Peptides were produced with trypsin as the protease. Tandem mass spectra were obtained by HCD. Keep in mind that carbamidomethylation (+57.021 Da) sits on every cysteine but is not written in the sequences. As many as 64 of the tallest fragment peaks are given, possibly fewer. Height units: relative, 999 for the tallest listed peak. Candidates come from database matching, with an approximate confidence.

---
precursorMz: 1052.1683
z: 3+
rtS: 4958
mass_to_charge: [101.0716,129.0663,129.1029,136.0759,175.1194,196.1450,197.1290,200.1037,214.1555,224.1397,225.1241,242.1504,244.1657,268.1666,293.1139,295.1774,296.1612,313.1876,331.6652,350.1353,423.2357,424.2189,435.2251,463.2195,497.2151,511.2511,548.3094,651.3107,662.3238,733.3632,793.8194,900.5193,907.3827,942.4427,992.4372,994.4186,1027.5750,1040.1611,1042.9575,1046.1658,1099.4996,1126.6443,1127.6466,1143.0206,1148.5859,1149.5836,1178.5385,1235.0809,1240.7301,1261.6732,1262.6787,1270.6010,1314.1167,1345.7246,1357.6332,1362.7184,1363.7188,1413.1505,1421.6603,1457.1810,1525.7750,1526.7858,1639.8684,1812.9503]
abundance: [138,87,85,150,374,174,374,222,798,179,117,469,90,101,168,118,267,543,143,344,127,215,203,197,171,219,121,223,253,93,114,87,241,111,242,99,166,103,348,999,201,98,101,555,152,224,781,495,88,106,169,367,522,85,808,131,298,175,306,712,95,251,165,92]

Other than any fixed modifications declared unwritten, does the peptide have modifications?
The answer is no.

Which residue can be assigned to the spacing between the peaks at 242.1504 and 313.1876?
The separation is 71.0372, consistent with alanine (A) at residue mass 71.0371.

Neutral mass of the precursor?
Mass (neutral) 3153.483 Da, computed as (m/z − 1.00728) × 3.

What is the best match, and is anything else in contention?
QLAQSSALASLTGLGGLGGYGSGDSEDERSDR
Confidence: 99%

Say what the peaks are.
101.0716,a1
136.0759,imm Y
175.1194,y1
200.1037,internal AQ
214.1555,a2
224.1397,b2-H2O
225.1241,b2-NH3
242.1504,b2
295.1774,b3-H2O
296.1612,b3-NH3
313.1876,b3
331.6652,y5^2
423.2357,b4-H2O
424.2189,b4-NH3
497.2151,y8^2
511.2511,b5-NH3
662.3238,y5
793.8194,y15^2
907.3827,y18^2
992.4372,y20^2
1042.9575,y21^2
1046.1658,precursor-H2O^3
1099.4996,y22^2
1143.0206,y23^2
1178.5385,y24^2
1235.0809,y25^2
1270.6010,y26^2
1314.1167,y27^2
1357.6332,y28^2
1413.1505,y29-NH3^2
1421.6603,y29^2
1457.1810,y30^2

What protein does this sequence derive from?
Arginine/serine-rich protein PNISR (PNISR, Q8TF01), residues 372 to 403.